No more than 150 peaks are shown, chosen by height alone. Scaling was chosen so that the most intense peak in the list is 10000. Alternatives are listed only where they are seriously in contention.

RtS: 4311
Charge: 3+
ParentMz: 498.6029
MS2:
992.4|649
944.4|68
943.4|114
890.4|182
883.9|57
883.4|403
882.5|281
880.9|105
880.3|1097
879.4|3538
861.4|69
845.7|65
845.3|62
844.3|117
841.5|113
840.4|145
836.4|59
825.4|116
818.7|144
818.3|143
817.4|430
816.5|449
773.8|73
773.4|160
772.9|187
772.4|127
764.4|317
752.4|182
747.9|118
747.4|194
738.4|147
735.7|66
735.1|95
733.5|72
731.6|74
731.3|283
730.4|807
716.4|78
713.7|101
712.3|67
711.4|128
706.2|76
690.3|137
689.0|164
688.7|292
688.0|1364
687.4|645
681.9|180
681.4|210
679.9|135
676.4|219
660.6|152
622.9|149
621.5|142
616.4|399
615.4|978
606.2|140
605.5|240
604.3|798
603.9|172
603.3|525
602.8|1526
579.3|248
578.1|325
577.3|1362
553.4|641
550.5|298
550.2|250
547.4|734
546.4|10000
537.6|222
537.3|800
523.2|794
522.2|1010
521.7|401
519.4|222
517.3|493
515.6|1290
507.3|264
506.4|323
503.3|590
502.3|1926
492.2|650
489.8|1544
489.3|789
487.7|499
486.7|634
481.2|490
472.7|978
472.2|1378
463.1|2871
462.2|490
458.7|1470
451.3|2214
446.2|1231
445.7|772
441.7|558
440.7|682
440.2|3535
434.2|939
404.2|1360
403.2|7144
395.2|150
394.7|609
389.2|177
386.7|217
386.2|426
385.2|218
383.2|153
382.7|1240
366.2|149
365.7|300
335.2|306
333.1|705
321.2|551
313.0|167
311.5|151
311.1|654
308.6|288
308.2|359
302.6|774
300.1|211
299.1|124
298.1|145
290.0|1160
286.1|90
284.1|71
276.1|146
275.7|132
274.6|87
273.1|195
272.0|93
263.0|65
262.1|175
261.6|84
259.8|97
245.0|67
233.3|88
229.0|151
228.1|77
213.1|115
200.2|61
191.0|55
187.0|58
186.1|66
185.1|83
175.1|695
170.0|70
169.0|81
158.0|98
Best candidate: (tmtpro)-ELGC(cam)DLVLDR
Conf.: very high
Other candidates: none found
Chemical formula: C57[13C]7H109N15[15N]2O21S; Mass error: -0.8 ppm; Share of listed intensity explained: 48%; Bonds covered: 8 of 9; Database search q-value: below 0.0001; Species: Streptomyces formicae; Neutral mass: 1492.787 Da; Order not shown by the fragments: L2-G3
Fragment annotation: {"175.1": "y1+", "290.0": "y2+", "308.2": "y5++", "365.7": "y6++", "382.7": "b4++", "385.2": "y3-H2O+", "403.2": "y3+", "404.2": "y3+ isotope", "434.2": "b1+", "440.2": "b5++", "445.7": "y7++", "502.3": "y4+", "503.3": "y4+ isotope", "546.4": "b7++", "602.8": "b8++", "604.3": "b3+", "605.5": "b3+ isotope", "615.4": "y5+", "616.4": "y5+ isotope", "730.4": "y6+", "731.3": "y6+ isotope", "764.4": "b4+", "879.4": "b5+", "880.3": "b5+ isotope", "992.4": "b6+"}

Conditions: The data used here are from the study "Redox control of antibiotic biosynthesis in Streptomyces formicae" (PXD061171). The sample comes from Streptomyces formicae. Protease used: trypsin. The measurements used Orbitrap Eclipse as the mass spectrometer and CID for fragmentation. Expect fragment mass errors of up to 0.5 m/z.